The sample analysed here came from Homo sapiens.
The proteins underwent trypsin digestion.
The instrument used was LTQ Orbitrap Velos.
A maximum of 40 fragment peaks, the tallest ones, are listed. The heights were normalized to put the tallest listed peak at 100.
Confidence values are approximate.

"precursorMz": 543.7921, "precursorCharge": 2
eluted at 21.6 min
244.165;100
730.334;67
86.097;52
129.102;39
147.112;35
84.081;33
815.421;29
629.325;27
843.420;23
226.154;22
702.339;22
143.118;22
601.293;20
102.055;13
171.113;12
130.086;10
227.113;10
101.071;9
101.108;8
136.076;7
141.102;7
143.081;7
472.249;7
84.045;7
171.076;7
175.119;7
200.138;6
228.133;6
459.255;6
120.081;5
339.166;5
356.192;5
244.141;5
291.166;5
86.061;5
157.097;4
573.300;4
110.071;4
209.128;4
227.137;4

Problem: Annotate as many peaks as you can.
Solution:
ion	m/z
y1 +K	147.112
y2 +P	244.165
b2 +SR	244.141
b4 +VE	472.249
b5 +E	601.293
b6 +E	730.334
b7 +L	843.420
y1-H2O	129.102
y1-NH3	130.086
y2-H2O	226.154
y2-NH3	227.137
b2-NH3	227.113
a5	573.300
a6	702.339
a7	815.421
imm E-H2O	84.045
imm K-NH3	84.081
imm L/I	86.097
imm K	101.108
imm E	102.055

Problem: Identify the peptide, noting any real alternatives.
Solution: SRVEEELPK, 99%

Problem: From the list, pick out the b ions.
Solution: b2, b4, b5, b6 and b7.

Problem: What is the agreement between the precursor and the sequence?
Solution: The m/z should be 543.7931 in theory, so the error is -1.9 ppm.